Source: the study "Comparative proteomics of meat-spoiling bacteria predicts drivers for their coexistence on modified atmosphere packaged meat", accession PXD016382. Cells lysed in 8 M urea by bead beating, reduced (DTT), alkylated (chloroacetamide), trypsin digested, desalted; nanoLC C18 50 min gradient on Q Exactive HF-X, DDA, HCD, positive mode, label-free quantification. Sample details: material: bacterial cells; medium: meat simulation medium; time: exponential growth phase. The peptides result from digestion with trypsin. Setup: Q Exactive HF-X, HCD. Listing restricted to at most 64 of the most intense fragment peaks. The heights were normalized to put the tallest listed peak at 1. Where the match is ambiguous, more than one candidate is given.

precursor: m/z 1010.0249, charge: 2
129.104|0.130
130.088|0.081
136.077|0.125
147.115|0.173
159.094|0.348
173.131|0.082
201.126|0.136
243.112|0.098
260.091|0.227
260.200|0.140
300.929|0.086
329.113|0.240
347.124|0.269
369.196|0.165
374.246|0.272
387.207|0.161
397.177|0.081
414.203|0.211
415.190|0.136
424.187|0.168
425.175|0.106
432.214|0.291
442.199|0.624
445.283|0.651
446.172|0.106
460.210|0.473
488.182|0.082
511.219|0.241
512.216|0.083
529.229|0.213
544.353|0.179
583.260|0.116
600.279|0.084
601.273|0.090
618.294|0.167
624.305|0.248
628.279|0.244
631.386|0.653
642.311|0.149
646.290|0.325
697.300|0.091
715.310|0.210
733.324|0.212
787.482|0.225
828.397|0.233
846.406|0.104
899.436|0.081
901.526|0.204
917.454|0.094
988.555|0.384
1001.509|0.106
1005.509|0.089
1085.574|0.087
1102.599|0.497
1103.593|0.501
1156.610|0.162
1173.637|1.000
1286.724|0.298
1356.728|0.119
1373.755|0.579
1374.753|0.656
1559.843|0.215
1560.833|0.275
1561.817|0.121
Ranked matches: {"SGDSLWSIANSNGVSVANLK": 0.99}
Theoretical neutral mass: 2018.0069 Da | Backbone bonds with an ion: 16 of 19 | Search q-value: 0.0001 | Protein match: Peptidoglycan hydrolase (RAK27_15350, A0AAW9KA68) | Residues: 568-587 | Precursor neutral mass: 2018.035 Da
Fragment ions: 129.10 [y_1-H2O], 130.09 [y_1-NH3], 147.12 [y_1], 159.09 [imm W], 173.13 [int(SL-CO)], 201.13 [int(SL)], 260.09 [b_3], 260.20 [y_2], 329.11 [b_4-H2O], 347.12 [b_4], 369.20 [int(SLW-H2O)], 374.25 [y_3], 387.21 [int(SLW)], 432.21 [a_5], 442.20 [b_5-H2O], 445.28 [y_4], 460.21 [b_5], 544.35 [y_5], 618.29 [a_6], 628.28 [b_6-H2O], 631.39 [y_6], 646.29 [b_6], 715.31 [b_7-H2O], 733.32 [b_7], 787.48 [y_8], 828.40 [b_8-H2O], 846.41 [b_8], 899.44 [b_9-H2O], 901.53 [y_9], 917.45 [b_9], 988.56 [y_10], 1001.51 [precursor-NH3++], 1085.57 [y_11-NH3], 1102.60 [y_11], 1103.59 [y_11 isotope], 1156.61 [y_12-NH3], 1173.64 [y_12], 1286.72 [y_13], 1356.73 [y_14-NH3], 1373.76 [y_14], 1374.75 [y_14 isotope], 1559.84 [y_15], 1560.83 [y_15 isotope]